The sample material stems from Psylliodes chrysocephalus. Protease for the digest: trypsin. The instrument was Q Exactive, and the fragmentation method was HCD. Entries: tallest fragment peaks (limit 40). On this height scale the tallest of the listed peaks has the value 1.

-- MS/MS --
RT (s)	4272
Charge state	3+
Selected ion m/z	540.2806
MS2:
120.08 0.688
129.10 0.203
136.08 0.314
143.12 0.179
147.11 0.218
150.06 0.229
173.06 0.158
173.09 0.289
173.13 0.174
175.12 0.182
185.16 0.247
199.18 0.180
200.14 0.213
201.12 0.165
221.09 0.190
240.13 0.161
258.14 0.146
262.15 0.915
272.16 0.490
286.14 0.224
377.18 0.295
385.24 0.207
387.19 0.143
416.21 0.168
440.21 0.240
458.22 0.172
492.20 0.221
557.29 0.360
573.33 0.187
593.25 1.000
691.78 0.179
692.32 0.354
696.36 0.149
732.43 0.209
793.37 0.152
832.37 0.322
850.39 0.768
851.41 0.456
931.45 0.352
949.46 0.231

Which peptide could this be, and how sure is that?
DGLTAVIVGTVTDDSR
Reliability: 99%

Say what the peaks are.
mz,ion
593.25,y5
262.15,y2
850.39,y8
272.16,GLT internal
557.29,b6
692.32,y6
931.45,y9-H2O
832.37,y8-H2O
377.18,y3
173.09,TA internal
440.21,b5-H2O
949.46,y9
286.14,b3
492.20,y4
385.24,LTAV internal
175.12,y1
173.13,TV-CO internal
458.22,b5
201.12,TV internal
173.06,b2
793.37,y7
258.14,a3
387.19,b4

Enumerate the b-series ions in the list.
b2, b3, b4, b5 and b6.

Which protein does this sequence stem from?
Large ribosomal subunit protein eL18 (PSYICH_LOCUS1353, A0A9P0CJX5), residues 76 to 91.